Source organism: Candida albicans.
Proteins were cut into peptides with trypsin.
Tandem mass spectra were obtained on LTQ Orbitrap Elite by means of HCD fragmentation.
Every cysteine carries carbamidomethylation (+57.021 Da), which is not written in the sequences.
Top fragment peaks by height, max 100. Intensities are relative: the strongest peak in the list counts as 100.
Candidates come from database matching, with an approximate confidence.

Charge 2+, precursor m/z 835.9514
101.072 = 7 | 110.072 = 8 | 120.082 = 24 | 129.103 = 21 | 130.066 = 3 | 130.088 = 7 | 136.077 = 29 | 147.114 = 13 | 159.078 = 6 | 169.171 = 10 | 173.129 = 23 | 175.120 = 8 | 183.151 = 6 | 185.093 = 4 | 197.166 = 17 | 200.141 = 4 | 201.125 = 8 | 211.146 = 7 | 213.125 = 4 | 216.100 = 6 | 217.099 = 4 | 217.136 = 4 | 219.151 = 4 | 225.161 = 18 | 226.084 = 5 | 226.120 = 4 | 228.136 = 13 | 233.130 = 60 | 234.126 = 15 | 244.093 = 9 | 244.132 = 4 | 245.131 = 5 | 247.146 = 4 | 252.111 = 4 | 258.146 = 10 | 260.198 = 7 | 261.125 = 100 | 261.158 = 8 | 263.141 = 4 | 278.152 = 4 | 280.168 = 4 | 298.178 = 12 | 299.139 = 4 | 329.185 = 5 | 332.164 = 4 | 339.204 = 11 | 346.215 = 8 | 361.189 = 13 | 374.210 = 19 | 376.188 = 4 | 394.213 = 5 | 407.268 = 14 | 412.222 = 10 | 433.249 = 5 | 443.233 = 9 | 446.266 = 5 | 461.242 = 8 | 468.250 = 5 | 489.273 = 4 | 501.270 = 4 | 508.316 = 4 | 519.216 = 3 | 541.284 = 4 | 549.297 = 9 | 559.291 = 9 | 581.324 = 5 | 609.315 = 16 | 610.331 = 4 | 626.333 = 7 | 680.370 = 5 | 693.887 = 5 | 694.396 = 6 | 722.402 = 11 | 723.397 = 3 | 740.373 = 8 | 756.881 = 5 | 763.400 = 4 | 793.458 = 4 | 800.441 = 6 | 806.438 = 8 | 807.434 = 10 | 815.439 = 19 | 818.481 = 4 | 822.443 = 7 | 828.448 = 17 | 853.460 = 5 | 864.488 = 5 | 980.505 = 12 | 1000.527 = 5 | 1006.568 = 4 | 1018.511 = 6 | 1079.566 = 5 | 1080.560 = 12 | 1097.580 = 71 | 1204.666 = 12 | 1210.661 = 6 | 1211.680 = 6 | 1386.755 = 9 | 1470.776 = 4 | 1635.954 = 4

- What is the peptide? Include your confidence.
  SLPYIPFINHLDNK
Confidence: confident

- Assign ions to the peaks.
  110.072 imm. H
120.082 imm. F
129.103 y1-18
130.088 y1-17
136.077 imm. Y
147.114 y1
173.129 a2
201.125 b2
244.132 y2-17
261.158 y2
280.168 b3-18
298.178 b3
374.210 LPY internal
376.188 y3
433.249 a4
443.233 b4-18
461.242 b4
489.273 y4
549.297 y9(2+)
609.315 PFINH internal
626.333 y5
722.402 PFINHL internal
740.373 y6
800.441 b7-18
853.460 y7
1000.527 y8
1079.566 y9-18
1080.560 y9-17
1097.580 y9
1210.661 y10
1470.776 y12

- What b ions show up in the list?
  b2, b3 and b4.

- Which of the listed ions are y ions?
  y1, y2, y3, y4, y5, y6, y7, y8, y9, y10 and y12.

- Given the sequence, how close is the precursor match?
  That is an error of +3.3 ppm, since the calculated m/z is 835.9487.